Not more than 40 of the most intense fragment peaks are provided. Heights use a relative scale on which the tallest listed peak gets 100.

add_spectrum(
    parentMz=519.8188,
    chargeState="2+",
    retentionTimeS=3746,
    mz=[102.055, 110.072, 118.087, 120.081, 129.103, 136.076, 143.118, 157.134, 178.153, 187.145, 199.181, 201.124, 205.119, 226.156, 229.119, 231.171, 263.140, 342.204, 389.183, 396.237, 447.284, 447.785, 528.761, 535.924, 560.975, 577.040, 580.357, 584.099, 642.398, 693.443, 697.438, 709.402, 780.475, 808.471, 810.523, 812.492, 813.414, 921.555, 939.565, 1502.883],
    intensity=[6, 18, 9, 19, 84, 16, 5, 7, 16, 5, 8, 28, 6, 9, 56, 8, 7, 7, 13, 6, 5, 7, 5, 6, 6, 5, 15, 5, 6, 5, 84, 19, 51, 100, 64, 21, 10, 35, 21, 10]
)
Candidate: VELPRNVLV
Probability: 99%
Elemental formula: C47H83N13O13 | Theoretical neutral mass: 1037.6233 Da | Intensity explained: 62% | Precursor neutral mass: 1037.623 Da | Residues whose order the peaks leave open: P4-N6
Peak assignments: 808.471: b7+ | 697.438: y6+ | 810.523: y7+ | 229.119: b2+ | 780.475: a7+ | 921.555: b8+ | 201.124: a2+ | 939.565: y8+ | 709.402: b6+ | 580.357: int(PRNVL) | 118.087: y1+ | 231.171: y2+ | 342.204: b3+ | 102.055: Imm-E

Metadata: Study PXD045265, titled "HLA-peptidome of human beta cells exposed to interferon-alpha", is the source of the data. Sampled organism(s): Homo sapiens. Sample conditions: strain: ECN90 beta-cell line; material: pancreatic beta cells; treatment: interferon-alpha; fraction: even HPLC fractions pool. The analysis was done without digesting the sample with a protease. Instrument: Q Exactive HF.